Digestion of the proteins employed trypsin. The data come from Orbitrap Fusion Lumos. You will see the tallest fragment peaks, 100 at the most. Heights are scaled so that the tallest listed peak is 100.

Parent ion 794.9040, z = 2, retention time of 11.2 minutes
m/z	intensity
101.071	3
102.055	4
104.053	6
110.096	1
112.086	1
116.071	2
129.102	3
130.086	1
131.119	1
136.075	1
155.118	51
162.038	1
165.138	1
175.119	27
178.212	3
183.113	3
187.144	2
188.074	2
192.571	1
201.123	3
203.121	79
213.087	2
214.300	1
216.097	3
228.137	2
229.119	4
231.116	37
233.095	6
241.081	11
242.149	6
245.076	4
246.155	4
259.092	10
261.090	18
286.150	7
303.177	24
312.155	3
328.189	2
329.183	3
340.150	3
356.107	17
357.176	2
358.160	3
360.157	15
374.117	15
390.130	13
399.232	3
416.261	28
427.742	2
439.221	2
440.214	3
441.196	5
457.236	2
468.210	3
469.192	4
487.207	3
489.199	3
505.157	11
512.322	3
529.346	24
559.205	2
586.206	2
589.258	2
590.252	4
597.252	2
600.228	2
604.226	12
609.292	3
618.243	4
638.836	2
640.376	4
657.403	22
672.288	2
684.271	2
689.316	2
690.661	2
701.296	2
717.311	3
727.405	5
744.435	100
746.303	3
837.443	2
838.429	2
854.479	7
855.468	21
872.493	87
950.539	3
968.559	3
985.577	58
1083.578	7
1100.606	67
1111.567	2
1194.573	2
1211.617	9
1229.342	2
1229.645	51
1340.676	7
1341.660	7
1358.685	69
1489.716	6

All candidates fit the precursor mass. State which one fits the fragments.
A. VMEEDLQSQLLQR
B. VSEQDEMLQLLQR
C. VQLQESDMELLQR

A, which is VMEEDLQSQLLQR. Series b and y, matched ions: 17 for A, 6 for B and 6 for C.

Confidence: 99%
Identified fragments: 101.071 (imm Q), 102.055 (imm E), 104.053 (imm M), 112.086 (imm R-NH3), 175.119 (y1), 201.123 (internal-DL-CO), 203.121 (a2), 216.097 (internal-QS), 229.119 (internal-DL), 231.116 (b2), 233.095 (internal-ME-CO), 241.081 (internal-EE-H2O), 242.149 (internal-LQ), 245.076 (internal-ED), 259.092 (internal-EE), 261.090 (internal-ME), 286.150 (y2-NH3), 303.177 (y2), 329.183 (internal-LQS), 340.150 (internal-EDL-H2O), 356.107 (internal-EED-H2O), 357.176 (internal-DLQ), 358.160 (internal-EDL), 360.157 (b3), 374.117 (internal-EED), 390.130 (internal-MEE), 399.232 (y3-NH3), 416.261 (y3), 427.742 (y7-H2O++), 457.236 (internal-LQSQ), 489.199 (b4), 505.157 (internal-MEED), 512.322 (y4-NH3), 529.346 (y4), 604.226 (b5), 640.376 (y5-NH3), 657.403 (y5), 689.316 (a6), 717.311 (b6), 727.405 (y6-NH3), 744.435 (y6), 854.479 (y7-H2O), 855.468 (y7-NH3), 872.493 (y7), 968.559 (y8-NH3), 985.577 (y8), 1083.578 (y9-NH3), 1100.606 (y9), 1229.645 (y10), 1340.676 (y11-H2O), 1341.660 (y11-NH3), 1358.685 (y11), 1489.716 (y12)